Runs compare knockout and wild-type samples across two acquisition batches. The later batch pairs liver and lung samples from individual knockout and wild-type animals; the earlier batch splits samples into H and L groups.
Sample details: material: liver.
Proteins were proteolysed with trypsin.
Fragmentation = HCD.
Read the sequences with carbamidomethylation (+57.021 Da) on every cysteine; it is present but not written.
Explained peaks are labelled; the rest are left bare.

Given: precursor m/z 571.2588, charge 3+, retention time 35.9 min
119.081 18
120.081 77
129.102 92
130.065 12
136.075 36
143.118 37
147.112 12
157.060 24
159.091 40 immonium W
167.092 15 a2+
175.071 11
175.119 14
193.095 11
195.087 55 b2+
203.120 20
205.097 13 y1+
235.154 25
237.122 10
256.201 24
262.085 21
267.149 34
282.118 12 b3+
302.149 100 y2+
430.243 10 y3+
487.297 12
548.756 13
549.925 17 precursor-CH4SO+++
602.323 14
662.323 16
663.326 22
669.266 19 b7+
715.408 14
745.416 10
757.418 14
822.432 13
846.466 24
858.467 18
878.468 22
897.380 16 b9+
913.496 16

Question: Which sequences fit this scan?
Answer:
1. HGSWGSGLDM(+15.99)HTKPW (almost certain)

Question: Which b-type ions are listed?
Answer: b2, b3, b7 and b9.

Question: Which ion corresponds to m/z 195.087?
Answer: m/z 195.087 is b2+: the first 2 residues (HG), charge 1+.

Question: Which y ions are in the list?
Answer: y1, y2 and y3.

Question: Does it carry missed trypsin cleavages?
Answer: No missed sites.